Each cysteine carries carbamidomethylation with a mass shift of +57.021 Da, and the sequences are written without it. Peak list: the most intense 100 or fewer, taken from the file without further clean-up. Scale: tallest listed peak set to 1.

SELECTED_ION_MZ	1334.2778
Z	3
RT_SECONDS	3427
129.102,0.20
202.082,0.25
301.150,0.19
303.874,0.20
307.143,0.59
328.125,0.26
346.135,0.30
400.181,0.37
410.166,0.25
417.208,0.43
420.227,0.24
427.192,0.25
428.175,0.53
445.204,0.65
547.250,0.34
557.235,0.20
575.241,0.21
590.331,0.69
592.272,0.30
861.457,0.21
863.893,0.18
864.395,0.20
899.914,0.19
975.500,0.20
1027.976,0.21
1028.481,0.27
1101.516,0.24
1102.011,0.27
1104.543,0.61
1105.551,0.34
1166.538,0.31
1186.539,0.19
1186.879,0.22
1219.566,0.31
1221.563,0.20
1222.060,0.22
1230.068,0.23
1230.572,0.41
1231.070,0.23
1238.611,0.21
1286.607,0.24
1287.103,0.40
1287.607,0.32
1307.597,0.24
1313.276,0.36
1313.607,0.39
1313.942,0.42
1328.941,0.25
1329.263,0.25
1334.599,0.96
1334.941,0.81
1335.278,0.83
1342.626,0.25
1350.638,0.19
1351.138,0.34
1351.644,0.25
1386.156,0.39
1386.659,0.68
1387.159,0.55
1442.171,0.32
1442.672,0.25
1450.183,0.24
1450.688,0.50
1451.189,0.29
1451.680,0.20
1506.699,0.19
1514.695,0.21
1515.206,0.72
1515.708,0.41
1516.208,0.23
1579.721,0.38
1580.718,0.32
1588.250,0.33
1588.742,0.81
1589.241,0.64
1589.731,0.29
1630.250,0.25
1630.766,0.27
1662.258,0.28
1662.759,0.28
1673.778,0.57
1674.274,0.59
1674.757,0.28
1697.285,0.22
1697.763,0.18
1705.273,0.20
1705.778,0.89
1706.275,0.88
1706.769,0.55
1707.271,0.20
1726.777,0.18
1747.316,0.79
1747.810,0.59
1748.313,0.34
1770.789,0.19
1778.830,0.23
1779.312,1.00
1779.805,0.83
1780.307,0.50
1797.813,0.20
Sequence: GSSNVFSM[Oxidation]FEQAQIQEFKEAFSCIDQ[Deamidated]NRDGIICK (prob. 60%) / GSSNVFSM[Oxidation]FEQAQIQEFKEAFSCIDQN[Deamidated]RDGIICK (prob. 40%)
Too few site-determining ions to place the modification firmly.
Protein match: Myosin regulatory light chain 2, atrial isoform (MYL7, Q01449)
Protein positions: 21-54
Protein's organism: Homo sapiens
Peak labels for the leading candidate: 307.143 -> y2, 420.227 -> y3, 590.331 -> y5, 861.457 -> y7, 975.500 -> y8, 1104.543 -> y9, 1219.566 -> y10, 1579.721 -> y13, 1726.777 -> y14, 863.893 -> y14 2+, 1797.813 -> y15, 1027.976 -> y17 2+, 1101.516 -> y18 2+, 1230.068 -> y20 2+, 1286.607 -> y21 2+, 1350.638 -> y22 2+, 1386.156 -> y23 2+, 1450.183 -> y24 2+, 1514.695 -> y25 2+, 1588.250 -> y26 2+, 1705.273 -> y28 2+, 346.135 -> b4, 445.204 -> b5, 592.272 -> b6, 129.102 -> y1-H2O, 1221.563 -> y20-NH3 2+, 328.125 -> b4-H2O, 427.192 -> b5-H2O, 428.175 -> b5-NH3, 575.241 -> b6-NH3, 417.208 -> a5, 202.082 -> SN internal, 301.150 -> SNV internal, 864.395 -> y14 2+ iso1, 1028.481 -> y17 2+ iso1, 1102.011 -> y18 2+ iso1, 1105.551 -> y9 iso1, 1222.060 -> y20-NH3 2+ iso1, 1230.572 -> y20 2+ iso1, 1231.070 -> y20 2+ iso2, 1287.103 -> y21 2+ iso1, 1287.607 -> y21 2+ iso2, 1351.138 -> y22 2+ iso1, 1351.644 -> y22 2+ iso2, 1386.659 -> y23 2+ iso1, 1387.159 -> y23 2+ iso2, 1450.688 -> y24 2+ iso1, 1451.189 -> y24 2+ iso2, 1451.680 -> y24 2+ iso3, 1515.206 -> y25 2+ iso1, 1515.708 -> y25 2+ iso2, 1516.208 -> y25 2+ iso3, 1580.718 -> y13 iso1, 1588.742 -> y26 2+ iso1, 1589.241 -> y26 2+ iso2, 1589.731 -> y26 2+ iso3

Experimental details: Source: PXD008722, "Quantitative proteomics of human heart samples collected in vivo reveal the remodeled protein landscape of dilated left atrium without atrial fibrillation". The sample originates from Homo sapiens. Conditions of this sample: material: right atrium biopsy; clinical group: mitral valve regurgitation; fraction: 3. Digestion of the proteins employed trypsin. Instrument = Q Exactive; fragmentation = HCD.